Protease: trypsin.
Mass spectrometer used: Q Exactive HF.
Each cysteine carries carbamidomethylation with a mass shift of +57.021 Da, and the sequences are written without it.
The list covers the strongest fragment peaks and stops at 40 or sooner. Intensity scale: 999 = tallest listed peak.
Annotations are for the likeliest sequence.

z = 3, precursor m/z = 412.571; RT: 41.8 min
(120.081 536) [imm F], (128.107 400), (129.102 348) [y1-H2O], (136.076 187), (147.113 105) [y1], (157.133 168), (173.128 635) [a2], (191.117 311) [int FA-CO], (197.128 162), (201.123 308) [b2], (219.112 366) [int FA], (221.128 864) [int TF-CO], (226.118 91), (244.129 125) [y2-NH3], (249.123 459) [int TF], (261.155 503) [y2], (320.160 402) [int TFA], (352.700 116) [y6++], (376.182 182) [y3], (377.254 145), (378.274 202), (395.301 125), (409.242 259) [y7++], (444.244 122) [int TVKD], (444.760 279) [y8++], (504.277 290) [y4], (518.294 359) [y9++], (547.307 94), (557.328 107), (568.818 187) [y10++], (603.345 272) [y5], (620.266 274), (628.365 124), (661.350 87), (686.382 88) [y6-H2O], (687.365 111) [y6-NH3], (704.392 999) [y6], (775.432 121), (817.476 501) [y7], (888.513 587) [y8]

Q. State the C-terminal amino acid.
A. Lysine, symbol K.

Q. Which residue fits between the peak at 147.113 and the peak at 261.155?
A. Subtraction gives 114.042, which matches the residue mass of asparagine (N) (114.043).

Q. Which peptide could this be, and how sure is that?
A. VTFAITVKDNK
Reliability: very high
Other possibilities: none in contention